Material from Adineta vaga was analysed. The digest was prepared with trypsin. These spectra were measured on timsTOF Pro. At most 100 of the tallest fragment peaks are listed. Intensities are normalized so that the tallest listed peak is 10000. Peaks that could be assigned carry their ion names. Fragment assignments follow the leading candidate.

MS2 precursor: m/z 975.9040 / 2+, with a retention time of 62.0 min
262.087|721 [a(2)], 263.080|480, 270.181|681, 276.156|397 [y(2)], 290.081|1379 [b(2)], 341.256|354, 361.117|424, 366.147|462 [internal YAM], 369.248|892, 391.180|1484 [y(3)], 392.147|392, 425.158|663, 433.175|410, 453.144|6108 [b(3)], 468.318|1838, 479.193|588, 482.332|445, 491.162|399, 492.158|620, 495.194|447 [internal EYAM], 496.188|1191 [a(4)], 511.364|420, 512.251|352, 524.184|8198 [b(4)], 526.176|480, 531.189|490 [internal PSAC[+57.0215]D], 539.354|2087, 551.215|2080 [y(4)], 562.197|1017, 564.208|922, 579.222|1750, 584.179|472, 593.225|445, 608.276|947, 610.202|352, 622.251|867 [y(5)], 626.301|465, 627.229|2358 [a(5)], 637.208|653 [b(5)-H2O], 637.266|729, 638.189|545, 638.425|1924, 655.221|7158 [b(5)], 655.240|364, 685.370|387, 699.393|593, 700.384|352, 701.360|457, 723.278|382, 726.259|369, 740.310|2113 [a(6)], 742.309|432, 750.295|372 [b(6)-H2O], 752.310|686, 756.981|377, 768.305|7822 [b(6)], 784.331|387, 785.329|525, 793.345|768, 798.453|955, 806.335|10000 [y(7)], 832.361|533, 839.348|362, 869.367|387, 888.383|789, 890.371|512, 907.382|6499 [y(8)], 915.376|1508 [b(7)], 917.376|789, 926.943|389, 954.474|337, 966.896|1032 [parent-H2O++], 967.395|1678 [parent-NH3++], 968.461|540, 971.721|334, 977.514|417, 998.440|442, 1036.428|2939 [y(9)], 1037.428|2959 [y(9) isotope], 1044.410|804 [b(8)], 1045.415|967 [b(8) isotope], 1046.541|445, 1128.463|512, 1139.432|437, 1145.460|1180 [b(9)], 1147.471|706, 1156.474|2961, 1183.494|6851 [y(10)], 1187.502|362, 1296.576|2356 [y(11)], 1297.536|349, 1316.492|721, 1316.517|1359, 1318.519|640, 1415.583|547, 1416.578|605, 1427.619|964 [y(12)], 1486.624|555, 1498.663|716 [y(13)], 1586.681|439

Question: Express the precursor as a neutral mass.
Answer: The m/z less the proton mass (1.00728), all multiplied by 2, is 1949.793 Da.

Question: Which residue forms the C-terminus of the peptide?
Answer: K, lysine.

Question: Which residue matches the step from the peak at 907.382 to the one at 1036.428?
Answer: Subtraction gives 129.046, which matches the residue mass of glutamate (E) (129.043).

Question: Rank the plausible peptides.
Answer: C[+57.0215]EYAMIFETPSAC[+57.0215]DEK 99%

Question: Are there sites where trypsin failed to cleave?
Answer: Count: 0.

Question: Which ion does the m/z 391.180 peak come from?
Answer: The m/z 391.180 peak is y(3), meaning the last 3 residues (DEK), charge 1+.